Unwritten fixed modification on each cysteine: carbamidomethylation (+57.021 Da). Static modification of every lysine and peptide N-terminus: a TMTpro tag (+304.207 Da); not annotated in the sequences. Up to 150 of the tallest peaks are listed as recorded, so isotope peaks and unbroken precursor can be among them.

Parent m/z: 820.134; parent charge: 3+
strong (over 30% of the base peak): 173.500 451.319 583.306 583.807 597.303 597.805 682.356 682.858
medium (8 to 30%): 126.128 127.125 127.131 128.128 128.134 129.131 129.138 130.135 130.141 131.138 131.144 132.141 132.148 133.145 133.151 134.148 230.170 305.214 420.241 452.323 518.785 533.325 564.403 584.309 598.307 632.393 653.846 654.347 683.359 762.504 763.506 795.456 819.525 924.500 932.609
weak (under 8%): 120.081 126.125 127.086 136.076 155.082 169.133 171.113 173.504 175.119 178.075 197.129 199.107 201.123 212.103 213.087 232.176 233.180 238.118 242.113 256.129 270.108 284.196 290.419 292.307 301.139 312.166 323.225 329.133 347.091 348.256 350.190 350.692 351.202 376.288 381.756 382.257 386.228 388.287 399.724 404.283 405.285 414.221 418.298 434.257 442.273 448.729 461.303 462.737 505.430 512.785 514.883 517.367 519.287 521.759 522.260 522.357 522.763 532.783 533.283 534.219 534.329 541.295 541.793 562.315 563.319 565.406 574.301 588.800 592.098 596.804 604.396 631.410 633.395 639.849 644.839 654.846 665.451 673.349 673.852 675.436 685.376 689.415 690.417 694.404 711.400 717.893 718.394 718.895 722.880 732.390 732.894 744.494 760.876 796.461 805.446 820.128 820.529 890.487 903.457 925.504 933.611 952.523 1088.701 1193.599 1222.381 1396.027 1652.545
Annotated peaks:
| m/z | ion |
|---|---|
| 451.319 | y1 +K |
| 564.403 | y2 +I |
| 665.451 | y3 +T |
| 762.504 | y4 +P |
| 381.756 | y4^2 |
| 932.609 | y6 +LG |
| 1088.701 | y8 +GV |
| 420.241 | b1 +D |
| 533.325 | b2 +I |
| 632.393 | b3 +V |
| 795.456 | b4 +Y |
| 924.500 | b5 +E |
| 744.494 | y4-18 |
| 1193.599 | b8-64 |
| 604.396 | a3 |
| 820.128 | precursor^3 |
| 238.118 | internal-GPT-18 |
| 256.129 | internal-GPT |
| 136.076 | immonium Y |
| 305.214 | intact tag |
| 126.125 | reporter ion |
| 126.128 | reporter ion |
| 127.125 | reporter ion |
| 127.131 | reporter ion |
| 128.128 | reporter ion |
| 128.134 | reporter ion |
| 129.131 | reporter ion |
| 129.138 | reporter ion |
| 130.135 | reporter ion |
| 130.141 | reporter ion |
| 131.138 | reporter ion |
| 131.144 | reporter ion |
| 132.141 | reporter ion |
| 132.148 | reporter ion |
| 133.145 | reporter ion |
| 133.151 | reporter ion |
| 134.148 | reporter ion |
| 382.257 | y4^2 M+1 |
| 452.323 | y1 M+1 |
| 534.329 | b2 M+1 |
| 565.406 | y2 M+1 |
| 633.395 | b3 M+1 |
| 763.506 | y4 M+1 |
| 796.461 | b4 M+1 |
| 925.504 | b5 M+1 |
| 933.611 | y6 M+1 |
Candidate peptides: {"DIVYEM[Oxidation]GELGVLGPTIK": 0.90}
PTMs: oxidation on M6
Calculated monoisotopic mass: 2457.3686 Da
Bond coverage: 11 of 16
Organism: Rattus norvegicus

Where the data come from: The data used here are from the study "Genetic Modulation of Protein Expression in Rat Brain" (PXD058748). The material is from Rattus norvegicus. Experimental condition: material: whole brain. Proteins were proteolysed with trypsin. The measurements used Orbitrap Fusion as the mass spectrometer and HCD for fragmentation.